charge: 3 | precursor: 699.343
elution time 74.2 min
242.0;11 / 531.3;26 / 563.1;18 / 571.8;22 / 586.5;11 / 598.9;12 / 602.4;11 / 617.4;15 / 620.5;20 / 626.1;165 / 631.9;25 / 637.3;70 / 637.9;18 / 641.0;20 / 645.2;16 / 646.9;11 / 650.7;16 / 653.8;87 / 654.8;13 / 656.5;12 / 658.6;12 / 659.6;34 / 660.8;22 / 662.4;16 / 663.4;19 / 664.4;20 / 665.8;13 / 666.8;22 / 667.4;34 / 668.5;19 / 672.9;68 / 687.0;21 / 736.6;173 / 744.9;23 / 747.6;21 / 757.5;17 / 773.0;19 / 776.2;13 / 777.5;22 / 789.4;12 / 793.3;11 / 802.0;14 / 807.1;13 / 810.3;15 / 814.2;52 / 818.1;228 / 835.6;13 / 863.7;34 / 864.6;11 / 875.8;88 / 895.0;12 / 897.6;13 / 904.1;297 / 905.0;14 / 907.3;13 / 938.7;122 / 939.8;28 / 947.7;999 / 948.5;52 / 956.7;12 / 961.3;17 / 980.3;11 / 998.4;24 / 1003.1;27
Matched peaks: y4 at 531.3; y9++ at 571.8; y10++ +M at 637.3; y11++ +V at 687.0; y12++ +V at 736.6; y13++ +Y at 818.1; y14++ +D at 875.8; y15++ +G at 904.1; y16++ +S at 947.7; y16-H2O+++ at 626.1; y16-H2O++ or y7-H2O at 938.7
Best candidate: TTSGDYVVMSVYFDLSRR
Reliability: secure, 99%
Modifications: none | Calculated monoisotopic mass: 2095.0044 Da | Share of listed intensity explained: 67% | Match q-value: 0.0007

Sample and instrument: The study covers Mus musculus and Rattus norvegicus. Conditions of this sample: material: brain membrane fraction; treatment: affinity purification with anti-GBRA1; method: Orbitrap Elite, CID top10. For digestion, trypsin was used. MS2 resolution: low (0.5 m/z tolerance).